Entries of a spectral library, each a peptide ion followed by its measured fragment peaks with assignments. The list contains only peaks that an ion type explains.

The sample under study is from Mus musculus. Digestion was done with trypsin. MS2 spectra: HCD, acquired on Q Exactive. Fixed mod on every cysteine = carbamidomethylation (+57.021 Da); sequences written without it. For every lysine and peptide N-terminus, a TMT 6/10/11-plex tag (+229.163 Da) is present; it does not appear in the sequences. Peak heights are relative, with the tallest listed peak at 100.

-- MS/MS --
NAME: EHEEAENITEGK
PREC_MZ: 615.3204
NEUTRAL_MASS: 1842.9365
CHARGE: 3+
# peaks
102.056/28 immonium E|110.072/29 immonium H|230.171/100 tag ion|248.640/15 b2++
313.161/45 b3++|331.221/15 a1+|359.214/38 b1+|376.277/32 y1+
377.683/61 b4++|404.195/11 b5-H2O++|413.202/51 b5++|433.298/73 y2+
477.723/28 b6++|496.273/52 b2+|534.743/21 b7++|562.335/33 y3+
625.317/19 b3+|663.388/55 y4+|754.358/22 b4+|825.395/12 b5+
ID confidence: high

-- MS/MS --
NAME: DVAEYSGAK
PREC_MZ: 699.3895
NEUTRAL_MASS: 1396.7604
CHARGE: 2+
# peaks
136.076/6 immonium Y|230.170/100 tag ion|317.203/8 a1+|345.197/64 b1+
376.276/42 y1+|416.271/20 a2+|444.266/28 b2+|447.312/10 y2+
487.308/3 a3+|504.335/17 y3+|515.304/19 b3+|591.366/23 y4+
616.350/9 a4+|644.344/28 b4+|690.379/2 parent-H2O++|754.429/13 y5+
807.408/7 b5+|876.429/7 b6-H2O+|883.472/3 y6+|894.438/3 b6+
951.462/6 b7+|954.509/12 y7+|1022.496/2 b8+
ID confidence: high

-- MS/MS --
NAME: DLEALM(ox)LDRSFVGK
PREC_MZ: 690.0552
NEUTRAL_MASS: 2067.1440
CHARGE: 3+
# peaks
112.088/8 immonium R-NH3|120.081/14 immonium F|230.171/69 tag ion|345.198/31 b1+
376.276/17 y1+|430.287/7 a2+|433.298/36 y2+|453.273/6 y6-NH3++
458.283/10 b2+|461.788/35 y6++|532.367/17 y3+|559.330/6 a3+
587.325/28 b3+|658.362/28 b4+|668.724/70 parent-CH4SO+++|669.058/100 parent-CH4SO+++ M+1
679.436/12 y4+|766.466/12 y5+|771.445/20 b5+|854.482/12 b6-CH4SO+
1082.593/7 b8-CH4SO+
ID confidence: high